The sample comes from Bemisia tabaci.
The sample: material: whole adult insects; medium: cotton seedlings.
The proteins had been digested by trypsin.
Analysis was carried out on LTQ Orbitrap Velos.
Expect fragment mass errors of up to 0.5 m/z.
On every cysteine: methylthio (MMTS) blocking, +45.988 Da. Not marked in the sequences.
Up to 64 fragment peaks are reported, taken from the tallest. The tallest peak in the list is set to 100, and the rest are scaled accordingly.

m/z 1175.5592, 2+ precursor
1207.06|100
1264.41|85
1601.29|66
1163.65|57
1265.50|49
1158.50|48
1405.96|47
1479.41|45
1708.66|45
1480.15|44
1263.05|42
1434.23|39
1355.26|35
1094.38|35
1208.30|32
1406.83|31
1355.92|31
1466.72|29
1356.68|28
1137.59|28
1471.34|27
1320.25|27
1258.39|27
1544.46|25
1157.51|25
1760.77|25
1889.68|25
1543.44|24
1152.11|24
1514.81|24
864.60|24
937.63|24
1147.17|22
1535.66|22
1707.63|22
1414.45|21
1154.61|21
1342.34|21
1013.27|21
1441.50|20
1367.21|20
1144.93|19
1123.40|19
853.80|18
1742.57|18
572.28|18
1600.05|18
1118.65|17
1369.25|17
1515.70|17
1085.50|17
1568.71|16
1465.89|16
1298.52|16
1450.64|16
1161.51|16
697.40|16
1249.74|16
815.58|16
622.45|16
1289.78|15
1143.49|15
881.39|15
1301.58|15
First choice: [-17.0265]-QEAFLANTDLGDSLDSVEALMK
Certainty: tentative
Fragment annotation: 1264.41 = y12, 1265.50 = y12+i, 1258.39 = b12, 1760.77 = y17-H2O, 1707.63 = y16, 1441.50 = b14-NH3, 572.28 = b5, 1143.49 = b11